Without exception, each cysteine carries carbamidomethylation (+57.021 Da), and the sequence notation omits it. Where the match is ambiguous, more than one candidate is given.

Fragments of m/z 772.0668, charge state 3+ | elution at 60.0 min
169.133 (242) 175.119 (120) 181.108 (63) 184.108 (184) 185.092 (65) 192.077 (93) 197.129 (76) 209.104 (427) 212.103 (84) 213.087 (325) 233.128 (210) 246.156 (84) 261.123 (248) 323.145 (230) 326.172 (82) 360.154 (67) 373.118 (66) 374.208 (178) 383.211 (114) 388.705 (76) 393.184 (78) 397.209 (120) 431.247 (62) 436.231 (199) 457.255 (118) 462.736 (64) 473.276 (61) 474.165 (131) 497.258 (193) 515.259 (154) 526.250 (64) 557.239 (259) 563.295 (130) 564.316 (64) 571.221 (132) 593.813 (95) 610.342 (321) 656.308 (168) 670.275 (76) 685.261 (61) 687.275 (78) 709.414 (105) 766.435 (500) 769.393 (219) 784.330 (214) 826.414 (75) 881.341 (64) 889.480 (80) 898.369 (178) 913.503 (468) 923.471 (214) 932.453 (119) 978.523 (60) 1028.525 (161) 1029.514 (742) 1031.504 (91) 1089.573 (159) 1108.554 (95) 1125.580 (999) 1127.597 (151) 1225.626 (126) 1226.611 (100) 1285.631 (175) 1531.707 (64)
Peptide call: AHNLKPDIAEPVPYIVCYSK
How sure: 0.99
Mods: only the fixed ones; Calculated mass: 2313.1827 Da; Mass error: -1.8 ppm; Neutral mass: 2313.179 Da; Stretches of unproven order: A1-H2, K5-D7, A9-E10, Y18-K20
Annotation:
169.133 (242)[n/a] 175.119 (120)[n/a] 181.108 (63)[a2] 184.108 (184)[n/a] 185.092 (65)[n/a] 192.077 (93)[n/a] 197.129 (76)[n/a] 209.104 (427)[b2] 212.103 (84)[n/a] 213.087 (325)[n/a] 233.128 (210)[n/a] 246.156 (84)[n/a] 261.123 (248)[n/a] 323.145 (230)[b3] 326.172 (82)[internal-PDI] 360.154 (67)[n/a] 373.118 (66)[n/a] 374.208 (178)[internal-PYI] 383.211 (114)[n/a] 388.705 (76)[b7²⁺] 393.184 (78)[n/a] 397.209 (120)[y3] 431.247 (62)[n/a] 436.231 (199)[b4] 457.255 (118)[n/a] 462.736 (64)[n/a] 473.276 (61)[internal-VPYI] 474.165 (131)[n/a] 497.258 (193)[n/a] 515.259 (154)[y8²⁺] 526.250 (64)[internal-PDIAE] 557.239 (259)[y4] 563.295 (130)[n/a] 564.316 (64)[n/a] 571.221 (132)[n/a] 593.813 (95)[b11²⁺] 610.342 (321)[n/a] 656.308 (168)[y5] 670.275 (76)[n/a] 685.261 (61)[n/a] 687.275 (78)[n/a] 709.414 (105)[n/a] 766.435 (500)[n/a] 769.393 (219)[y6] 784.330 (214)[n/a] 826.414 (75)[n/a] 881.341 (64)[n/a] 889.480 (80)[b8] 898.369 (178)[n/a] 913.503 (468)[n/a] 923.471 (214)[n/a] 932.453 (119)[y7] 978.523 (60)[n/a] 1028.525 (161)[n/a] 1029.514 (742)[y8] 1031.504 (91)[n/a] 1089.573 (159)[b10] 1108.554 (95)[n/a] 1125.580 (999)[n/a] 1127.597 (151)[n/a] 1225.626 (126)[y10] 1226.611 (100)[n/a] 1285.631 (175)[n/a] 1531.707 (64)[n/a]

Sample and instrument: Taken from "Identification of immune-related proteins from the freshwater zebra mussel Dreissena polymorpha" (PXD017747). The origin of the sample is Dreissena polymorpha. Digestion: trypsin. The instrument used was Q Exactive HF.